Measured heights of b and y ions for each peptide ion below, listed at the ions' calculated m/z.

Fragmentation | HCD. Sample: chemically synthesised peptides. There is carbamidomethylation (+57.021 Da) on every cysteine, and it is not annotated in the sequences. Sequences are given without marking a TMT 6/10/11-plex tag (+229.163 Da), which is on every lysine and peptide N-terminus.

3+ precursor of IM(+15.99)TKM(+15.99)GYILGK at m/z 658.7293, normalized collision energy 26
343.254(470) <b1>
376.276(130) <y1>
433.297(930) <y2>
474.801(220) <b4^2+>
490.290(70) <b2>
546.381(1000) <y3>
548.319(270) <b5^2+>
576.830(150) <b6^2+>
591.337(60) <b3>
692.425(280) <y8^2+>
714.903(920) <b8^2+>
742.949(140) <y9^2+>
771.445(740) <b9^2+>
799.956(100) <b10^2+>
816.467(500) <y10^2+>
822.529(110) <y5>
879.550(270) <y6>
1026.586(80) <y7>

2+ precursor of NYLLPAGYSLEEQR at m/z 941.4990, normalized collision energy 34
175.119(170) <y1>
303.178(290) <y2>
344.213(390) <b1>
432.220(150) <y3>
507.276(650) <b2>
620.361(1000) <b3>
733.445(910) <b4>
761.379(70) <y6>
901.534(50) <b6>
924.442(30) <y7>
958.556(60) <b7>
981.464(60) <y8>
1052.501(60) <y9>
1121.619(40) <b8>
1149.553(900) <y10>
1262.638(260) <y11>
1375.722(140) <y12>
1538.785(60) <y13>

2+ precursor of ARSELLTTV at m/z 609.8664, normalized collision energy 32
118.086(70) <y1>
219.134(630) <y2>
301.207(10) <b1>
320.182(130) <y3>
337.195(220) <b4^2+>
393.737(180) <b5^2+>
450.279(520) <b6^2+>
457.308(30) <b2>
500.803(890) <b7^2+>
544.340(20) <b3>
551.327(1000) <b8^2+>
673.383(70) <b4>
786.467(110) <b5>
899.551(260) <b6>
918.525(20) <y8>
1000.599(180) <b7>
1101.646(40) <b8>

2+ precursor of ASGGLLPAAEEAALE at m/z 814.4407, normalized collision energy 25
148.060(30) <y1>
261.145(120) <y2>
332.182(30) <y3>
403.219(30) <y4>
532.261(20) <y5>
615.366(90) <b5>
728.450(1000) <b6>
896.540(90) <b8>
900.431(50) <y9>
967.577(120) <b9>
1096.620(50) <b10>
1225.663(30) <b11>
1296.700(30) <b12>
1367.737(40) <b13>